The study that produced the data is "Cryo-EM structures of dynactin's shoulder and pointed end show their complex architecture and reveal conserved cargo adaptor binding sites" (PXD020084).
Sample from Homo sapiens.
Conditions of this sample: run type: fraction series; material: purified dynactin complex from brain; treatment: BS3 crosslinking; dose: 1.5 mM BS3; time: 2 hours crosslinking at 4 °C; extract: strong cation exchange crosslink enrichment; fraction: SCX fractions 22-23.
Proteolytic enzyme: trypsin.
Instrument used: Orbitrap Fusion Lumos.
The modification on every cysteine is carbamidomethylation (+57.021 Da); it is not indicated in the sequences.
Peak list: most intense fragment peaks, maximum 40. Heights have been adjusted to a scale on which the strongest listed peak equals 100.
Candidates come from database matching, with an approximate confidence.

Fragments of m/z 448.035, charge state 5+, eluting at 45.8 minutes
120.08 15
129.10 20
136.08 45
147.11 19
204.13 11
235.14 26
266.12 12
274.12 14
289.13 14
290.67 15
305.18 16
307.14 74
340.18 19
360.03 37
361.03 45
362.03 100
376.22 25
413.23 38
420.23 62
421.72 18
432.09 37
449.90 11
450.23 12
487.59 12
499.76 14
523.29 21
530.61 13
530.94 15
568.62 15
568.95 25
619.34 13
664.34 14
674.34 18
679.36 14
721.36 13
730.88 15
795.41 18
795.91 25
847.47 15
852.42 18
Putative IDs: {"VYHQLMGHRPQLENLLCK": 0.90}
Mods: only the fixed ones; Elemental formula: C98H158N30O26S2; Theoretical neutral mass: 2235.1405 Da; Matched intensity: 47%; Backbone bonds with an ion: 7 of 17; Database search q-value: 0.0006; Protein: E3 ubiquitin-protein ligase UBR4 (UBR4, Q5T4S7); Location: 3749-3766
Explained peaks:
- y2+, 307.14
- y3+, 420.23
- imm(Y), 136.08
- a2+, 235.14
- b13++ isotope, 795.91
- b14+++ isotope, 568.95
- y1-H2O+, 129.10
- y1+, 147.11
- b11++, 674.34
- b14++, 852.42
- b13++, 795.41
- b13+++ isotope, 530.94
- b12++, 730.88
- b14+++, 568.62
- y2-H2O+, 289.13
- b13+++, 530.61
- b11+++ isotope, 450.23
- b12+++, 487.59
- b11+++, 449.90